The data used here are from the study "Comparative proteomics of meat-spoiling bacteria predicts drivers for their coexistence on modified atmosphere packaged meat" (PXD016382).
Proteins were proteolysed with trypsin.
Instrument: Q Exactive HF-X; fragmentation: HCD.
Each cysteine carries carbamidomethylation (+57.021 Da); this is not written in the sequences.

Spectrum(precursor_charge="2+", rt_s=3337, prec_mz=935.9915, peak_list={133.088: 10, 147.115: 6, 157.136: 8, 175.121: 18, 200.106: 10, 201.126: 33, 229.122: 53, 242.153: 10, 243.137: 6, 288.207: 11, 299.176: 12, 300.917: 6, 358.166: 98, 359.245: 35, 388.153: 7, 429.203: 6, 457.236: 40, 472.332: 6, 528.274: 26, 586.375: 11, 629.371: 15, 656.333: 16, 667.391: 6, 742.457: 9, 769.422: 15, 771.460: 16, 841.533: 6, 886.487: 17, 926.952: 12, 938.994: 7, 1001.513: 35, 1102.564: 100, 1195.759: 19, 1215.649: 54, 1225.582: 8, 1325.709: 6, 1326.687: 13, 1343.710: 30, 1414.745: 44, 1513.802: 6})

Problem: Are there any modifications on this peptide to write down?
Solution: None.

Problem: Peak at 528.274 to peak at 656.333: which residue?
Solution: The separation is 128.059, consistent with glutamine (Q) at residue mass 128.059.

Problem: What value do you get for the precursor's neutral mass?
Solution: Using (m/z − 1.00728) × 2, the mass is 1869.968 Da.

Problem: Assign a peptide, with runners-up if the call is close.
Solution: DLEVAQLTDDNANIALR (high)

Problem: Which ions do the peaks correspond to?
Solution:
175.121,y1
288.207,y2
359.245,y3
472.332,y4
586.375,y5
771.460,y7
886.487,y8
1001.513,y9
1102.564,y10
1215.649,y11
1343.710,y12
1414.745,y13
229.122,b2
358.166,b3
457.236,b4
528.274,b5
656.333,b6
769.422,b7
1325.709,y12-H2O
1326.687,y12-NH3
201.126,a2
200.106,int(AQ)
242.153,int(QL)
243.137,int(LE)
299.176,int(VAQ)

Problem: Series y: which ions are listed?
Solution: y1, y2, y3, y4, y5, y7, y8, y9, y10, y11, y12 and y13.

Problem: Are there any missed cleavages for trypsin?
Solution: The peptide contains none.

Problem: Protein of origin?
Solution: Acetate kinase (ackA, A0A2R8A1N6, Carnobacterium divergens), residues 286 to 302.